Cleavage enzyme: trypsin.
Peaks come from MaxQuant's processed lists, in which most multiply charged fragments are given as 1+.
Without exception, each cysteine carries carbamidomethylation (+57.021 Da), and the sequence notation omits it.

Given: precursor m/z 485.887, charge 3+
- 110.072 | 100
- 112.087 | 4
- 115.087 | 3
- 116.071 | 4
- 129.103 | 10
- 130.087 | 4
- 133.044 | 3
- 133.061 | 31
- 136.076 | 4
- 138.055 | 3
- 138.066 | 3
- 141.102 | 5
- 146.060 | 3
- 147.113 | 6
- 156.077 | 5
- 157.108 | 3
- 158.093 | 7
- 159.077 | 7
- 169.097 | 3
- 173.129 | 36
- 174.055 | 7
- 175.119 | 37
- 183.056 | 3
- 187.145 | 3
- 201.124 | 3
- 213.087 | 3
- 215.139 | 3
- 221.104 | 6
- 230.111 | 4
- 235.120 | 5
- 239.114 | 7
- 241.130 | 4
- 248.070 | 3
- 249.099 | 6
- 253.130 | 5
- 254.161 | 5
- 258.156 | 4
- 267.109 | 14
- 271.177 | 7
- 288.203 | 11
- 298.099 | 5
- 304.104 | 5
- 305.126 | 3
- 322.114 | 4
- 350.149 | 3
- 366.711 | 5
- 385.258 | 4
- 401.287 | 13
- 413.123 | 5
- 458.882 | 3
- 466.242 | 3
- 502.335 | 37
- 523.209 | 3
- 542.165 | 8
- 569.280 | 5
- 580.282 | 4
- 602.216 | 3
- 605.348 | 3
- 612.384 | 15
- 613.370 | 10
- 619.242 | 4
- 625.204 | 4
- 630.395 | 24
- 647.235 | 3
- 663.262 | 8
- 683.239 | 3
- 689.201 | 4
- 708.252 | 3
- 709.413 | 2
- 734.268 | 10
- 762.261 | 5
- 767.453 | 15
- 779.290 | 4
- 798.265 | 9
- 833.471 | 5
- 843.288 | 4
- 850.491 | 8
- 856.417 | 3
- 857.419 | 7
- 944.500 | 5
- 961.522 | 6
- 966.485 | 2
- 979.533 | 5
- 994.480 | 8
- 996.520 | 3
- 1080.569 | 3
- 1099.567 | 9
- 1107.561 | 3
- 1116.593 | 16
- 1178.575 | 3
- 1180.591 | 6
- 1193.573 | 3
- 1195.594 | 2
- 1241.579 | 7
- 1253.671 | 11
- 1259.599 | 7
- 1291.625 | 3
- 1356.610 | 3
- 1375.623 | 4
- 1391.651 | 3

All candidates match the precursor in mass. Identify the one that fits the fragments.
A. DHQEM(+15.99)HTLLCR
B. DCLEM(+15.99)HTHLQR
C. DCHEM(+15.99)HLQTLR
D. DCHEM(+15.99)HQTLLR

D

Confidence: firm
Marked peaks: 110.072 immonium H, 112.087 immonium R-NH3, 133.044 immonium C(cam), 157.108 y1-H2O, 158.093 y1-NH3, 175.119 y1, 248.070 a2, 271.177 y2-NH3, 288.203 y2, 401.287 y3, 413.123 b3, 502.335 y4, 542.165 b4, 612.384 y5-H2O, 613.370 y5-NH3, 625.204 b5-CH4SO, 630.395 y5, 689.201 b5, 762.261 b6-CH4SO, 767.453 y6, 850.491 y7-CH4SO, 979.533 y8-CH4SO, 1116.593 y9-CH4SO, 1180.591 y9